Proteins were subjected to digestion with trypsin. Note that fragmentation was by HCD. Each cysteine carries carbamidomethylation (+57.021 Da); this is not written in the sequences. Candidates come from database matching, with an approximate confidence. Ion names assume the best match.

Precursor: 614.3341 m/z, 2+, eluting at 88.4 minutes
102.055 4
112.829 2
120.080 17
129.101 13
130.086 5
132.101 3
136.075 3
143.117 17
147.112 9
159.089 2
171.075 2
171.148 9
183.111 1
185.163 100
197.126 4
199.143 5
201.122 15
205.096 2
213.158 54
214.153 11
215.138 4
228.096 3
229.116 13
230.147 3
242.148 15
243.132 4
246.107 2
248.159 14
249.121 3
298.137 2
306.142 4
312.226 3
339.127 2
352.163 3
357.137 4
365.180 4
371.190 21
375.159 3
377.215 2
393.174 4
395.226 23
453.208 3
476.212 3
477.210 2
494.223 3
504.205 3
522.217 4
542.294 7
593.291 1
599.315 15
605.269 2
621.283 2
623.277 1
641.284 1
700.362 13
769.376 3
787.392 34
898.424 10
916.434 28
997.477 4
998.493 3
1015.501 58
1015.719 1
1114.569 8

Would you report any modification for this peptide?
No reportable modification.

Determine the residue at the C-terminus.
K (lysine).

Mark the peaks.
imm. E (102.055), imm. F (120.080), y1-H2O (129.101), y1-NH3 (130.086), y1 (147.112), int VV-CO (171.148), a2 (185.163), int VV (199.143), int VE-CO (201.122), int GF (205.096), b2 (213.158), int STG-H2O (228.096), int VE (229.116), y2-H2O (230.147), int STG (246.107), y2 (248.159), int FT (249.121), int TGF (306.142), b3 (312.226), int GFF (352.163), y3-H2O (377.215), int STGF (393.174), y3 (395.226), int TGFF (453.208), y4 (542.294), y5 (599.315), y6 (700.362), y7-H2O (769.376), y7 (787.392), y8-H2O (898.424), y8 (916.434), y9 (1015.501), y10 (1114.569)

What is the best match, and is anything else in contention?
IVVESTGFFTK
Est. probability: 0.99

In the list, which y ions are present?
y1, y2, y3, y4, y5, y6, y7, y8, y9 and y10.

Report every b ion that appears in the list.
b2 and b3.

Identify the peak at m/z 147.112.
m/z 147.112 is labelled y1, which refers to the last residue (K), charge 1+.

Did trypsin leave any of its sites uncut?
None were missed.